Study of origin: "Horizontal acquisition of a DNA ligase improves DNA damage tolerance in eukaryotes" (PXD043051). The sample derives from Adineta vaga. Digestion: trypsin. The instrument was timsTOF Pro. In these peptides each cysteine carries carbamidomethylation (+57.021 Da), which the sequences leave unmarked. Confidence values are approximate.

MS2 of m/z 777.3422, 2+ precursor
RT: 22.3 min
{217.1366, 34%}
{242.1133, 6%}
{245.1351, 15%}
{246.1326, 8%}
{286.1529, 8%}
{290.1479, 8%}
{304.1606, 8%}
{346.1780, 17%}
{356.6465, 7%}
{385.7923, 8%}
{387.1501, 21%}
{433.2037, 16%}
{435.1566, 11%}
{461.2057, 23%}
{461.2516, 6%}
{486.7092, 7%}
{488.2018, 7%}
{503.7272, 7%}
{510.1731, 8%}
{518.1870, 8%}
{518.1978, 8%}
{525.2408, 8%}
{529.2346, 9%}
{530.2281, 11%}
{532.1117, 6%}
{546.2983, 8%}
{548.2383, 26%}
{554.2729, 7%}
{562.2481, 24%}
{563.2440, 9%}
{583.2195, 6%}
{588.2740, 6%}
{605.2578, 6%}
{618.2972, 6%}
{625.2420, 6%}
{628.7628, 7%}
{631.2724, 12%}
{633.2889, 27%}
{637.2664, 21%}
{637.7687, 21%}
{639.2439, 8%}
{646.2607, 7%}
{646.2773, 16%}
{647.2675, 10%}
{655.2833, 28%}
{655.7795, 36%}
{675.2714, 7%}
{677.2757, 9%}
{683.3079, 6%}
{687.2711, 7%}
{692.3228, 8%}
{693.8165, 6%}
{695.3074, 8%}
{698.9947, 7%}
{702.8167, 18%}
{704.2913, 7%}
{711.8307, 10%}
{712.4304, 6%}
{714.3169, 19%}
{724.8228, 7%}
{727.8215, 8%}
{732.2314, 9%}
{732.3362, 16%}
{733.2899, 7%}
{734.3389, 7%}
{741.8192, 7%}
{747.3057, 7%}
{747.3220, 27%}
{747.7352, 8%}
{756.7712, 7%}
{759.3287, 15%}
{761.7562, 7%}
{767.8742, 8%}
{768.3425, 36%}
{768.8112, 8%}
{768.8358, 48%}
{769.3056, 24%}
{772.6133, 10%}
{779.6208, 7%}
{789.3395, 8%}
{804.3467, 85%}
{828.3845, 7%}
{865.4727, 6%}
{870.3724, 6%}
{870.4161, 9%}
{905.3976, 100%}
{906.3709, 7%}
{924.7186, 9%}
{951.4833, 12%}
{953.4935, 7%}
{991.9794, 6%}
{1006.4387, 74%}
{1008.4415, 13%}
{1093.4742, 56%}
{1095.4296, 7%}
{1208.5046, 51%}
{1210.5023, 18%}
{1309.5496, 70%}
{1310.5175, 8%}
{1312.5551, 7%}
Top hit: MITDSTTGNAEEER - 0.99
Chemical formula: C60H100N18O28S; Mass error: +1.5 ppm; Matched intensity: 59%; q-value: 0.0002; Observed mass: 1552.670 Da; Order taken from the database: E13-R14
Peaks accounted for: a2 at 217.1366; b2 at 245.1351; y2-H2O at 286.1529; y2 at 304.1606; b3 at 346.1780; y3 at 433.2037; b4 at 461.2057; y9^2 at 503.7272; b5-H2O at 530.2281; b5 at 548.2383; y4 at 562.2481; b6-H2O at 631.2724; y5 at 633.2889; y12-H2O^2 at 646.2773; y12^2 at 655.2833; y12^2 isotope at 655.7795; y13-H2O^2 at 702.8167; y13^2 at 711.8307; b7-H2O at 732.3362; y6 at 747.3220; precursor-H2O^2 at 768.3425; precursor-NH3^2 at 768.8358; b8-H2O at 789.3395; y7 at 804.3467; y8 at 905.3976; y9 at 1006.4387; y10 at 1093.4742; y11 at 1208.5046; y12 at 1309.5496